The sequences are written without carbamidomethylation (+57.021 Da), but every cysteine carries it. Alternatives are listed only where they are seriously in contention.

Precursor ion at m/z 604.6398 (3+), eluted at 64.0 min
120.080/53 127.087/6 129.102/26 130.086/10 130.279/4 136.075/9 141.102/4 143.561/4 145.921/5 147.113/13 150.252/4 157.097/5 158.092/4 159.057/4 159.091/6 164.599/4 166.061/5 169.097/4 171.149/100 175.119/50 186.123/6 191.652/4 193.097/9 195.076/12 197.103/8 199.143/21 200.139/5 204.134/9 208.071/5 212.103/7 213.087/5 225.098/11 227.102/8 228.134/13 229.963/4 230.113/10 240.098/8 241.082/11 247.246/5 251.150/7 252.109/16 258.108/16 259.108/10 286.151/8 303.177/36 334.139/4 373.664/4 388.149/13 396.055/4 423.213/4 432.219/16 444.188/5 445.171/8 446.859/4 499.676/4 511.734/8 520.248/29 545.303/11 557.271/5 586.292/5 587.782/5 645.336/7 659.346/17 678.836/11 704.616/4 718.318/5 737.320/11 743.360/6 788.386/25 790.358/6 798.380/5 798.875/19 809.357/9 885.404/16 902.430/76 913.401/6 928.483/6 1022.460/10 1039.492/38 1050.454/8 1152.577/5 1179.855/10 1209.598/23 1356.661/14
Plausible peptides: {"VVQEFGLHNENLEQR": "very strong"}
Molecular formula: C78H122N24O26 | Precursor mass error: +0.8 ppm | Intensity explained: 66% | Bond coverage: 13 of 14 | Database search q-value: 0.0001 | Observed mass: 1810.898 Da | Order not shown by the fragments: none
Fragment matches: 120.08 (immonium F), 158.09 (y1-NH3), 171.15 (a2), 175.12 (y1), 199.14 (b2), 200.14 (internal VQ-CO), 228.13 (internal VQ), 230.11 (internal QE-CO), 240.10 (internal QE-H2O), 251.15 (internal LH), 252.11 (internal HN), 258.11 (internal QE), 286.15 (y2-NH3), 303.18 (y2), 334.14 (internal EFG), 432.22 (y3), 511.73 (y8-NH3(2+)), 520.25 (y8(2+)), 545.30 (y4), 586.29 (b5-NH3), 659.35 (y5), 678.84 (y11(2+)), 743.36 (y12(2+)), 788.39 (y6), 798.38 (y13-H2O(2+)), 798.88 (y13-NH3(2+)), 885.40 (y7-NH3), 902.43 (y7), 1022.46 (y8-NH3), 1039.49 (y8), 1152.58 (y9), 1209.60 (y10), 1356.66 (y11)

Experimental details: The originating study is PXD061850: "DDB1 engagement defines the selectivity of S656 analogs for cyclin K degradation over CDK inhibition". Origin (species): Homo sapiens. Recorded for this sample: strain: OCI-AML5; material: cells. Proteolysis was carried out with trypsin. Acquisition: HCD on Q Exactive HF.